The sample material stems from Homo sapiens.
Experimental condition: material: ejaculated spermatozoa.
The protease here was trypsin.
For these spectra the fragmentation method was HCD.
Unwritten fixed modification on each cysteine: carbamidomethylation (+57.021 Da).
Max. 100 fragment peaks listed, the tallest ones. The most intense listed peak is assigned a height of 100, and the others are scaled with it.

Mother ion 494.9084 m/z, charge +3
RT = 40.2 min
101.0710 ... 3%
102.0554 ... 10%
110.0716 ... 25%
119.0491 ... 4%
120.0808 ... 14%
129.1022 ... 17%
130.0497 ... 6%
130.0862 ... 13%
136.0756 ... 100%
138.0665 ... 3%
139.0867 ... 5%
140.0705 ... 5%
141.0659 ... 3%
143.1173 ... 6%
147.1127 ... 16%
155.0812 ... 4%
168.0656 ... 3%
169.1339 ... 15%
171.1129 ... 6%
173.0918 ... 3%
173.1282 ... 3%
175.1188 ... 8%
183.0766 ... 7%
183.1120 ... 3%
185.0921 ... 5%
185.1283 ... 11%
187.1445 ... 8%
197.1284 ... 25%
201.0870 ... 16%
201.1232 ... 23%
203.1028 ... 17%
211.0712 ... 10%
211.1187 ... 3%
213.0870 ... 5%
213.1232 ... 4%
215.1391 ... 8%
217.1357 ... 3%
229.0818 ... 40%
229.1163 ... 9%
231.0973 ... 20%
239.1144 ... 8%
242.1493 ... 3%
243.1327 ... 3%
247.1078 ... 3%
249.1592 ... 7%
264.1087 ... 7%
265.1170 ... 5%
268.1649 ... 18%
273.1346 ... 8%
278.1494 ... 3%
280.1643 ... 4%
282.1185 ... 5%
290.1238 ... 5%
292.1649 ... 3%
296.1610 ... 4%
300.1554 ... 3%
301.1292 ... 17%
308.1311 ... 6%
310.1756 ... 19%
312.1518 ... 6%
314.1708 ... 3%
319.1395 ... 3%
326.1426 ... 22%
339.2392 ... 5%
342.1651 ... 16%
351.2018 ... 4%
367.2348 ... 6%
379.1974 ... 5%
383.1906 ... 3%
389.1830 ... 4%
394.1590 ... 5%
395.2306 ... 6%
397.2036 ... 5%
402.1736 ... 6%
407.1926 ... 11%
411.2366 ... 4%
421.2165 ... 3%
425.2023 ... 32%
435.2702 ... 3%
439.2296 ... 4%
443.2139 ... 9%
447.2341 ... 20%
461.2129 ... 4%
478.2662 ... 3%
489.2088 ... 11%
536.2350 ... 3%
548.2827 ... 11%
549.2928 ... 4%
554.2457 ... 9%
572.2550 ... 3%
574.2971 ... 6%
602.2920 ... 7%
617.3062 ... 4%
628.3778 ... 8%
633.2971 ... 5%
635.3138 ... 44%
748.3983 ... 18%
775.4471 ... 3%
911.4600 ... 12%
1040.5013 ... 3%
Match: (ac)-ADLTEYLSTHYK
Match confidence: high
Modifications: acetylation on the N-terminus; Elemental formula: C67H99N15O23; Calculated mass: 1481.7038 Da; Protein: Cytochrome b-c1 complex subunit 1, mitochondrial (UQCRC1, P31930); Organism: Homo sapiens; Neutral mass: 1481.703 Da
Matched peaks: 147.11 = y1, 310.18 = y2, 447.23 = y3, 548.28 = y4, 635.31 = y5, 748.40 = y6, 911.46 = y7, 1040.50 = y8, 229.08 = b2, 342.17 = b3, 443.21 = b4, 572.26 = b5, 129.10 = y1-H2O, 130.09 = y1-NH3, 292.16 = y2-H2O, 617.31 = y5-H2O, 211.07 = b2-H2O, 425.20 = b4-H2O, 554.25 = b5-H2O, 201.09 = a2, 314.17 = a3, 173.13 = int LS-CO, 183.11 = int LS-H2O, 187.14 = int LT-CO, 197.13 = int LT-H2O, 201.12 = int LS, 203.10 = int TE-CO, 211.12 = int TH-CO, 213.09 = int TE-H2O, 215.14 = int LT, 229.12 = int DL, 231.10 = int TE, 239.11 = int TH, 273.13 = int HY-CO, 301.13 = int HY, 326.14 = int STH, 394.16 = int TEY, 402.17 = int THY, 439.23 = int LSTH, 489.21 = int STHY, 102.06 = imm. E, 110.07 = imm. H, 136.08 = imm. Y